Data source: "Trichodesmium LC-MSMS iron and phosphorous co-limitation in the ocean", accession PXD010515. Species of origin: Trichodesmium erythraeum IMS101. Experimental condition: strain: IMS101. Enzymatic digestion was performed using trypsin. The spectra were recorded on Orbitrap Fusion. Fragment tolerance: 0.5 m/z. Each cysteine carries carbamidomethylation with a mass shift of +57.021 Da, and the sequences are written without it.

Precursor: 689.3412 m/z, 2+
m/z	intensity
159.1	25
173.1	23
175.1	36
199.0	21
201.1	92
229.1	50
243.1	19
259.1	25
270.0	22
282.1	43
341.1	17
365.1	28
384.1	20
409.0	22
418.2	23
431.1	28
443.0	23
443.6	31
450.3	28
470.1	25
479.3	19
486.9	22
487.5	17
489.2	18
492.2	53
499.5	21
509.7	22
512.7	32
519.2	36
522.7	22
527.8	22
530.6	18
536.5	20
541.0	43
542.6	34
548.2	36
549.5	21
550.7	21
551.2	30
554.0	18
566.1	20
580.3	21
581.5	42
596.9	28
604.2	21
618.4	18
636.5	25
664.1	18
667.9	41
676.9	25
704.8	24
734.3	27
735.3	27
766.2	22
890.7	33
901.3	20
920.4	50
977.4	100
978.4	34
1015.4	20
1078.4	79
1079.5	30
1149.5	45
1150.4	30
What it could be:
#1 EVATGGQNELGFR - 99%
PTMs: none
Molecular formula: C58H92N18O21
Monoisotopic mass: 1376.6684 Da
Precursor error: -0.4 ppm
Intensity explained: 36%
Neutral mass: 1376.668 Da
Order not fixed by the main ion series: E1-V2, G6-Q7, N8-E9, L10-F12
Peak identities: y1 (175.1), y4 (492.2), y6 (735.3), y8 (920.4), y9 (977.4), y9(2+) (489.2), y10 (1078.4), y11 (1149.5), b2 (229.1), b3-H2O (282.1), a2 (201.1), y9+i (978.4), y10+i (1079.5), y11+i (1150.4)